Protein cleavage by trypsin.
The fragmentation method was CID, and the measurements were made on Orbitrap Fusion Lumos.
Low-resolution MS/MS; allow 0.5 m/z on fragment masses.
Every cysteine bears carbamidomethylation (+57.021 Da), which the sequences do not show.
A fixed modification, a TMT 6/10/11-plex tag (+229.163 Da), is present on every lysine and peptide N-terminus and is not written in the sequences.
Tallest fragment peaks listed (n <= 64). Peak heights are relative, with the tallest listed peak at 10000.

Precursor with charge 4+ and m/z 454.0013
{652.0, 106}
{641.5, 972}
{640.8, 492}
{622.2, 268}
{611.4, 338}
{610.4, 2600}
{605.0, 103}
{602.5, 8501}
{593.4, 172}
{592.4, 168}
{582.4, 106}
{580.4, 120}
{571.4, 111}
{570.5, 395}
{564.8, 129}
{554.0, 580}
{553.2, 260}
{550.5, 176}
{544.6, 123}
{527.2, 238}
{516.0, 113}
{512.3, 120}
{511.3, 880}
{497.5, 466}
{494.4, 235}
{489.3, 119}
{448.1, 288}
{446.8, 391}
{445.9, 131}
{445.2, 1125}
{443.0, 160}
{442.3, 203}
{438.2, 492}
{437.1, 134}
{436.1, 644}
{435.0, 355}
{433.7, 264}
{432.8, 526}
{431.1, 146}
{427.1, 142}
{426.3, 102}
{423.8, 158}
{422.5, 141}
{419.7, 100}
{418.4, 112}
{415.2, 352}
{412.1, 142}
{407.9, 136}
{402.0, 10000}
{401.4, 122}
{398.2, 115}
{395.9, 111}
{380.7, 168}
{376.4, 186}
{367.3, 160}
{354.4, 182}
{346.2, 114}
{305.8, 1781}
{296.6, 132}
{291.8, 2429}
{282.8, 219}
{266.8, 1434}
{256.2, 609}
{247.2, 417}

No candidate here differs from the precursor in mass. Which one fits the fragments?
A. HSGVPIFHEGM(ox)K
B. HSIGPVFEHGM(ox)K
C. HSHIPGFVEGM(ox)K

Candidate A: HSGVPIFHEGM(ox)K. Ion types: b and y; matched: 19 for A, 8 for B and 9 for C.

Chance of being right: 99%
Interpreted peaks: 497.5 y6^2, 554.0 y7^2 +I, 602.5 y8^2 +P, 511.3 b3 +HSG, 610.4 b4 +V, 305.8 b4^2, 402.0 y8^3 or b6-18^2, 512.3 b3 13C, 611.4 b4 13C